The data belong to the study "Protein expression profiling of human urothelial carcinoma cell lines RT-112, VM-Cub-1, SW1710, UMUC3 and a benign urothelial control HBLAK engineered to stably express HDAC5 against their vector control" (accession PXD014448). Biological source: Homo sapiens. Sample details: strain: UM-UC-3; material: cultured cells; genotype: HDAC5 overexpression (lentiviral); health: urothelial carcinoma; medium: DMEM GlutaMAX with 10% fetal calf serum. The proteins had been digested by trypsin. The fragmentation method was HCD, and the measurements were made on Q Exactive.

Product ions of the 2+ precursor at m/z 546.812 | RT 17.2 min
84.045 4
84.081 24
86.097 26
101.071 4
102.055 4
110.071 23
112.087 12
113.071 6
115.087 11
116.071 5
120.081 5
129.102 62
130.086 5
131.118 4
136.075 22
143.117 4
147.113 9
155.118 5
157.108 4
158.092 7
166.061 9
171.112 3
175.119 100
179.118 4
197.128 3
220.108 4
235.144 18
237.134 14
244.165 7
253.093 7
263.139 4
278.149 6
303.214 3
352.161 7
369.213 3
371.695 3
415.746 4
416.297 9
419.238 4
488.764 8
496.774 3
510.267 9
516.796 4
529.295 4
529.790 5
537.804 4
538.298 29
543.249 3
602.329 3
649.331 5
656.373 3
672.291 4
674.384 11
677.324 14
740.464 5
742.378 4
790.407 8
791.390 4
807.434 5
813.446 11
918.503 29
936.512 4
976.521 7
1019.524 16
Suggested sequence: VYREELKR
Est. probability: 99%
Mods: none | Elemental formula: C48H81N15O14 | Matched intensity: 55% | Backbone bonds with an ion: 5 of 7 | Species: Homo sapiens | Order taken from the database: V1-Y2
Assignments:
- 84.045: immonium E-H2O
- 84.081: immonium K-NH3
- 86.097: immonium L/I
- 102.055: immonium E
- 112.087: immonium R-NH3
- 136.075: immonium Y
- 157.108: y_1-H2O
- 158.092: y_1-NH3
- 175.119: y_1
- 235.144: a_2
- 263.139: b_2
- 303.214: y_2
- 415.746: y_6^2+
- 416.297: y_3
- 419.238: b_3
- 488.764: y_7-NH3^2+
- 537.804: parent-H2O^2+
- 538.298: parent-NH3^2+
- 649.331: a_5
- 656.373: y_5-H2O
- 674.384: y_5
- 677.324: b_5
- 790.407: b_6
- 918.503: b_7
- 976.521: y_7-NH3